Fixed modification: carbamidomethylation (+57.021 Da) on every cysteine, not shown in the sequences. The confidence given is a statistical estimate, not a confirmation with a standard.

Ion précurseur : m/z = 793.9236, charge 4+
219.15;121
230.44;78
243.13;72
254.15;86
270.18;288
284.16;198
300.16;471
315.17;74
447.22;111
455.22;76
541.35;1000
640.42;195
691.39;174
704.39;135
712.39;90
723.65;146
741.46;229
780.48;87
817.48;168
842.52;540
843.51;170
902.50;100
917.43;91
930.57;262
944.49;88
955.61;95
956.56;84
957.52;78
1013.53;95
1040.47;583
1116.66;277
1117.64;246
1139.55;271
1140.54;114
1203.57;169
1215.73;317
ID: STLLSNLAGVYSEVAAYEFTTLTTVPGVIR
Probability: 60%
Observed mass: 3171.665 Da
What each peak is:
254.15 int VPG
284.16 b3-18
300.16 int EVA
315.17 int LSN
541.35 y5
640.42 y6
712.39 b7-17
741.46 y7
842.52 y8
955.61 y9
956.56 b10

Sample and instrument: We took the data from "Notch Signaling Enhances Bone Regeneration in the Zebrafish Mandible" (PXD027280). The sample was taken from Danio rerio. Sample conditions: material: regenerating mandible tissue. The protease here was trypsin. The data come from Q Exactive HF. Peaks come from MaxQuant's processed lists, in which most multiply charged fragments are given as 1+.